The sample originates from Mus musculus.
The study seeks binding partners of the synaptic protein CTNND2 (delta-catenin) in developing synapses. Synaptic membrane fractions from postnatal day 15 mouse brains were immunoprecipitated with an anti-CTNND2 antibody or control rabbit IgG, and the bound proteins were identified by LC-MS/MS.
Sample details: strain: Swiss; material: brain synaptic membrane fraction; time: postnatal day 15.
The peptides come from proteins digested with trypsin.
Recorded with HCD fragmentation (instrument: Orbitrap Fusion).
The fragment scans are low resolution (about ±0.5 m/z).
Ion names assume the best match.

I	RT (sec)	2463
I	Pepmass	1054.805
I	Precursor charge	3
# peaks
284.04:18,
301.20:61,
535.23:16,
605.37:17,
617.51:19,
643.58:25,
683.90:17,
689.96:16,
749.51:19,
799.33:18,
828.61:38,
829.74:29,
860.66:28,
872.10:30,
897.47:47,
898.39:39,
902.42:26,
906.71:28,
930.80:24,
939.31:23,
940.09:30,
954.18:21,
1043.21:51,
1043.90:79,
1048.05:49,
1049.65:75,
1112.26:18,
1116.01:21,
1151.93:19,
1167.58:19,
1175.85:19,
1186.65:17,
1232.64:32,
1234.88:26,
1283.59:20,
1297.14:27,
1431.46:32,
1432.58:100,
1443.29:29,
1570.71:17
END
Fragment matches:
b2	301.20
y4	535.23
b12(2+)	643.58
b14(2+)	749.51
b16(2+)	828.61
b17(2+)	872.10
y24(3+)	897.47
b18-H2O(2+)	906.71
y16(2+)	939.31
b22(2+)	1175.85
y9	1232.64
y26(2+)	1431.46
b26(2+)	1443.29
Putative peptide: YHGDSVARLGTQPDSASSTYQENYEQMK
Match probability: 90%
PTMs: none
Formula: C133H200N38O50S
Calculated mass: 3161.3996 Da
Bonds covered: 10 of 27
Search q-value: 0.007
Protein: Methylcrotonoyl-CoA carboxylase beta chain, mitochondrial (Mccc2, Q3ULD5)
Species: Mus musculus
Neutral mass: 3161.393 Da
Residues the ladder does not order: Y1-H2, G3-D4, S5-Q12, P13-D14, S15-A16, S18-T19, Y20-E22, N23-Y24, E25-Q26, M27-K28